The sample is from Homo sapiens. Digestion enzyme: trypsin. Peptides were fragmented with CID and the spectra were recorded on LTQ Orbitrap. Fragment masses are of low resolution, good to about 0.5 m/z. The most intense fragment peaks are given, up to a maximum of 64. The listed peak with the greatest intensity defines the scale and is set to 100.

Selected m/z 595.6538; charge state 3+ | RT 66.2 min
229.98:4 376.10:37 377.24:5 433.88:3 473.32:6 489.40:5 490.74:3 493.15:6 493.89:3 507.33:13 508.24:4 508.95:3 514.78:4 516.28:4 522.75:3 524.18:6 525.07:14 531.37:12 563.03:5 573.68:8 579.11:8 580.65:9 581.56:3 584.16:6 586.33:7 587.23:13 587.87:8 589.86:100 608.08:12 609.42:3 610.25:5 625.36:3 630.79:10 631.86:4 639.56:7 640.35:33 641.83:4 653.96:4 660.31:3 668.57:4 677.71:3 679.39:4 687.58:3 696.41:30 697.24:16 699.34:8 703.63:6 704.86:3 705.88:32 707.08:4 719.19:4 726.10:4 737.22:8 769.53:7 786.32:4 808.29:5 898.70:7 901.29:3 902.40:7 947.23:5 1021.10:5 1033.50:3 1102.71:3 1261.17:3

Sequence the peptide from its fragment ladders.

Precursor record: m/z 595.6538 | charge 3+ | neutral mass 1783.940 Da.

In the y series, reading runs from the C-terminus and begins at water plus a proton (19.018):
y1 376.10: +357.08 = K(+229.16)
y2 507.33: +131.23 = M
y3 608.08: +100.75 = T
y4 737.22: +129.14 = E
Delta (MH+ - last y): 1047.73 = residues not identified by this step

With a proton (1.007) as the starting point, the b ladder from the N-terminus reads:
b2 473.32: +472.31 = possibly D + Q, or E + N, or G + W, or R + S, after taking off the terminal +229.16 (order not shown)
b3 586.33: +113.01 = L/I
b4 699.34: +113.01 = L/I
b5 786.32: +86.98 = S
b6 901.29: +114.97 = D

The complement of y 737.22 lies 147.44 from b 901.29: F

Reading, N- to C-terminus: (472.31 Da)LLSDFETMK[+229.1629] (unresolved stretches are given as masses). Any L could be I.

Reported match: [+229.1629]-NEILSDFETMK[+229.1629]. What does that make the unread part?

The gap of 472.31 is [+229.1629]-NE, calculated 472.248.
Its calculated mass is 1783.943 Da, and the precursor gives 1783.940.

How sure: 0.99
Fragment ions: 376.10 -> y1+ | 377.24 -> y1+ 13C | 473.32 -> b2+ | 507.33 -> y2+ | 508.24 -> y2+ 13C | 525.07 -> b7++ | 580.65 -> b8-H2O++ or b8-NH3++ | 586.33 -> b3+ | 608.08 -> y3+ | 630.79 -> b9-H2O++ | 696.41 -> b10-H2O++ | 699.34 -> b4+ | 737.22 -> y4+ | 786.32 -> b5+ | 901.29 -> b6+